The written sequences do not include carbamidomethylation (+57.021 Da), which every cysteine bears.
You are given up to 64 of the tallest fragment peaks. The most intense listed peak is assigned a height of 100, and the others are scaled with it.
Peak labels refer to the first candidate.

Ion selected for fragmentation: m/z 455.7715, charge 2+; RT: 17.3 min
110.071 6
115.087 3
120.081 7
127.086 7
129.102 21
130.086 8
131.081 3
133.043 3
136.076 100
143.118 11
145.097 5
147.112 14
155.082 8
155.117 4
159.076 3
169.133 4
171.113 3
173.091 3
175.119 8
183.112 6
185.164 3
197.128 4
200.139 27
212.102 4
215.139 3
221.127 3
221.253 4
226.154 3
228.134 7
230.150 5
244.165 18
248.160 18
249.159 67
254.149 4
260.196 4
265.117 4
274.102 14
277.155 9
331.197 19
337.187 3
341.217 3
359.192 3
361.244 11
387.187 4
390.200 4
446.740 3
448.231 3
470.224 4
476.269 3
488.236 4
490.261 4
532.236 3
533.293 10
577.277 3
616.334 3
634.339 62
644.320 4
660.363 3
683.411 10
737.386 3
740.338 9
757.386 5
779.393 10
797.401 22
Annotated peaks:
  147.11 y1 +K
  331.20 y3 +PS
  683.41 y7
  228.13 b2 +NI
  129.10 y1-H2O
  130.09 y1-NH3
  660.36 b7-NH3
  200.14 a2
Call: NIGPVVPSK
Assignment confidence: likely
Alternatives: NIGPVVSPK (unlikely)
The order of two neighbouring residues is in doubt.

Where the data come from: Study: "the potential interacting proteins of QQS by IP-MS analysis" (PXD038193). The biological source of the sample is Arabidopsis thaliana. Sample conditions: material: anthers; time: flower stage 12-15; genotype: QQS overexpression (35S:QQS-Flag); extract: anti-FLAG immunoprecipitation. For digestion, trypsin was used. Which instrument and fragmentation? LTQ and HCD.